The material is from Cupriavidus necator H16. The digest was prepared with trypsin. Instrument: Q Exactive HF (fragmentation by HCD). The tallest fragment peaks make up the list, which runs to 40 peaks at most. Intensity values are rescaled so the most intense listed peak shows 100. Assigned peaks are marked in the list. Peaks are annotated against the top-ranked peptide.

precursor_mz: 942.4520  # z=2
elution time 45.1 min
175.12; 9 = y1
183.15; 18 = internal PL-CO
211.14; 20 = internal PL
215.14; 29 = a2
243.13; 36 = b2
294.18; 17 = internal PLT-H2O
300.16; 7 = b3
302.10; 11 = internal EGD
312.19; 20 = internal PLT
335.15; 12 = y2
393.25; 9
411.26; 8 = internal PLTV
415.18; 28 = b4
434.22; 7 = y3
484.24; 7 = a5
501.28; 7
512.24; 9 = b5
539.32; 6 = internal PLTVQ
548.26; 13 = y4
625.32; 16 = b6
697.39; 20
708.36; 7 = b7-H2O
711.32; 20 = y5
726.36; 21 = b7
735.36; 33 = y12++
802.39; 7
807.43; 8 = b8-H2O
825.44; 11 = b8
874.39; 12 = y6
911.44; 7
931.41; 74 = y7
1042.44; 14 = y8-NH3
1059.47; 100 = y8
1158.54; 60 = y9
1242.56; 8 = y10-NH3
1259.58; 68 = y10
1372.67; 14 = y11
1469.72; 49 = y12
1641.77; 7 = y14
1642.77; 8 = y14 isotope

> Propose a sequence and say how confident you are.
- LEGDPLTVQGYYNVC[Carbamidomethyl]R: confident

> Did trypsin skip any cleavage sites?
The peptide contains none.

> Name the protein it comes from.
Ribulose bisphosphate carboxylase large chain, chromosomal (cbbL1, Q0K1E0), residues 337 to 352 (other genes whose proteins hold it: 1).

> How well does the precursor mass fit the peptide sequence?
The theoretical m/z is 942.4515, which gives an error of +0.6 ppm.